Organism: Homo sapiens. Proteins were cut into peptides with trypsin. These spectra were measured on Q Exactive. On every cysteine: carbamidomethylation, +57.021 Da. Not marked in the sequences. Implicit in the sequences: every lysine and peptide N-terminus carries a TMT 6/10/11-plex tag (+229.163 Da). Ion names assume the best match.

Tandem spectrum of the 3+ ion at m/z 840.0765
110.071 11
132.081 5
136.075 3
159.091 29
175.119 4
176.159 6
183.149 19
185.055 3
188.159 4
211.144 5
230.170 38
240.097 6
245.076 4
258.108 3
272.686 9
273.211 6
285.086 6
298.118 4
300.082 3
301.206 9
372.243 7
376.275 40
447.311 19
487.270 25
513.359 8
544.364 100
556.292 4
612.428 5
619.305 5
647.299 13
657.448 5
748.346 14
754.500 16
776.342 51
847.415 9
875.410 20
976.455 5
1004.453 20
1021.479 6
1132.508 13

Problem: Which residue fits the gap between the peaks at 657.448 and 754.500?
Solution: The difference is 97.052, which corresponds to proline (P), residue mass 97.053.

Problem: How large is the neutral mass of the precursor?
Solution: Neutral mass = 3 × (m/z − 1.00728) = 2517.208 Da.

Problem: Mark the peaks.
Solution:
- 376.275: y1 +K
- 447.311: y2 +A
- 544.364: y3 +P
- 272.686: y3^2
- 657.448: y4 +I
- 754.500: y5 +P
- 301.206: b1 +A
- 372.243: b2 +A
- 487.270: b3 +D
- 647.299: b4 +C
- 776.342: b5 +E
- 875.410: b6 +V
- 1004.453: b7 +E
- 1132.508: b8 +Q
- 273.211: a1
- 619.305: a4
- 748.346: a5
- 847.415: a6
- 976.455: a7
- 183.149: int. PI-CO
- 211.144: int. PI
- 240.097: int. EQ-H2O
- 245.076: int. DE
- 258.108: int. EQ
- 159.091: W immonium
- 230.170: intact tag

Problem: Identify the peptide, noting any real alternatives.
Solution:
* AADCEVEQWDSDEPIPAK (prob. 0.99)

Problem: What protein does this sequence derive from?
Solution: Glyoxylate reductase/hydroxypyruvate reductase (GRHPR, Q9UBQ7), residues 26 to 43.

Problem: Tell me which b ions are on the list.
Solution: b1, b2, b3, b4, b5, b6, b7 and b8.

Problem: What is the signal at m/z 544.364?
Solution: The ion y3 gives the peak at m/z 544.364; it corresponds to the last 3 residues (PAK), charge 1+.

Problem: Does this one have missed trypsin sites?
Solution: There are none.